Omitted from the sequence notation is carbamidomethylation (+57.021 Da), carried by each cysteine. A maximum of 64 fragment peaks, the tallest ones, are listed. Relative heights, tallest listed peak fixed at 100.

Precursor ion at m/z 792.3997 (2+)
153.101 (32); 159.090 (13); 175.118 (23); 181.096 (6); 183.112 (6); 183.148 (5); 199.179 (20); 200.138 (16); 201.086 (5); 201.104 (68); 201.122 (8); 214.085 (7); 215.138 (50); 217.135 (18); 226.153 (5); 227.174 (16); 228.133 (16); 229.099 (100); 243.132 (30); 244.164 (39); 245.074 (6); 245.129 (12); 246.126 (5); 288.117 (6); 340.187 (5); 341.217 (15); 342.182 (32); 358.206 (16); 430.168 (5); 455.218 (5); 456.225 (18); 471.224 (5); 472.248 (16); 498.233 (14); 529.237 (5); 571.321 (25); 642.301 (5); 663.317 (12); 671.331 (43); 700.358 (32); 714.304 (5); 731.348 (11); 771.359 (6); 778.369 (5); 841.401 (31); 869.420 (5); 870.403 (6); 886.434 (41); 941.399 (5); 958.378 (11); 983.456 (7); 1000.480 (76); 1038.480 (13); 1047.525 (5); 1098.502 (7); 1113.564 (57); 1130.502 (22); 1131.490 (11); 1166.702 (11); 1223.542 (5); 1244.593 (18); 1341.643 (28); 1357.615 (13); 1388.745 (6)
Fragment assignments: 244.16 (y2) | 358.21 (y3) | 472.25 (y4) | 571.32 (y5) | 700.36 (y6) | 886.43 (y7) | 1000.48 (y8) | 1113.56 (y9) | 1244.59 (y10) | 1341.64 (y11) | 671.33 (y11 2+) | 243.13 (b2) | 340.19 (b3) | 471.22 (b4) | 226.15 (y2-H2O) | 455.22 (y4-NH3) | 983.46 (y8-NH3) | 215.14 (a2) | 200.14 (int(IN-CO)) | 201.10 (int(PM-CO)) | 217.14 (int(MI-CO)) | 228.13 (int(IN)) | 229.10 (int(PM)) | 245.13 (int(MI)) | 342.18 (int(PMI)) | 430.17 (int(NWE)) | 456.23 (int(PMIN)) | 529.24 (int(NWEV)) | 642.30 (int(PMINW)) | 159.09 (W immonium)
Likeliest peptide: LEPMINWEVNNPK
Probability correct: 0.99
Alternative assignments: none found
Modified residues: none
Elemental formula: C71H110N18O21S
Share of listed intensity explained: 69%
Bonds covered: 10 of 12
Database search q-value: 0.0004
Order not shown by the fragments: L1-E2, P12-K13

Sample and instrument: Enzyme used for proteolysis: trypsin. The measurements were made on Q Exactive.